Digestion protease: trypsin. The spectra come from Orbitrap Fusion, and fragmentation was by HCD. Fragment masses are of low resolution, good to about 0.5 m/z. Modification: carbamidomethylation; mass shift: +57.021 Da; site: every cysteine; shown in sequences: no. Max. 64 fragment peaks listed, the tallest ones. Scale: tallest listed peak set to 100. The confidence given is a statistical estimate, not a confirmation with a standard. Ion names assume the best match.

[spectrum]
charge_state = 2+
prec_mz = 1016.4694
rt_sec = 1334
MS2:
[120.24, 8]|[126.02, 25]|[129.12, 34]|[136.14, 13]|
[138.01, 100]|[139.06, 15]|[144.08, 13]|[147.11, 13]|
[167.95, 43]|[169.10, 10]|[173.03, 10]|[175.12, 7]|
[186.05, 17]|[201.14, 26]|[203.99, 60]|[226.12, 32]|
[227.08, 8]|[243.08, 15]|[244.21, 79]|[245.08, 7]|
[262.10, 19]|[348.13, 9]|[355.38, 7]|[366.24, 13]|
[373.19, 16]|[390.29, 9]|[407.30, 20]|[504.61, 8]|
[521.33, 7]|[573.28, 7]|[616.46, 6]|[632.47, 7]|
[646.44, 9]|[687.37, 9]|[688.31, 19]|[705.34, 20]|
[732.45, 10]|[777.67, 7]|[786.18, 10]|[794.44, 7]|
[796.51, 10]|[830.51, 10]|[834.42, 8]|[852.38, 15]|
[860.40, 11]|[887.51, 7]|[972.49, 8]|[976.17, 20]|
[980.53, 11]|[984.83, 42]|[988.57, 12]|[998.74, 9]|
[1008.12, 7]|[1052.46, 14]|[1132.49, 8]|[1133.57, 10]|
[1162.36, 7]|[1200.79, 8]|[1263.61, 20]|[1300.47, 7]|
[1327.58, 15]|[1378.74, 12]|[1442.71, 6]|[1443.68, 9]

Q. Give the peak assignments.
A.
147.11  y1
244.21  y2
407.30  y3
521.33  y4
796.51  y6
1052.46  y8
1327.58  y10
1442.71  y11
786.18  y12^2
201.14  b2
348.13  b3
705.34  b6
852.38  b7
980.53  b8
129.12  y1-H2O
226.12  y2-H2O
573.28  b5-NH3
687.37  b6-H2O
688.31  b6-NH3
834.42  b7-H2O
173.03  a2
120.24  F immonium
136.14  Y immonium

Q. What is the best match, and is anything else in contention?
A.
1. AEFNKDFQQQM[+15.9949]QNYPK: firm

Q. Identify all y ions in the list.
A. y1, y2, y3, y4, y6, y8, y10, y11 and y12.

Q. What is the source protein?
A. Tetraspanin (CD63, A0A0B8RZP2), residues 113 to 128.

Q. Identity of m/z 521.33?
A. m/z 521.33 is due to y4, that is, the last 4 residues (NYPK), charge 1+.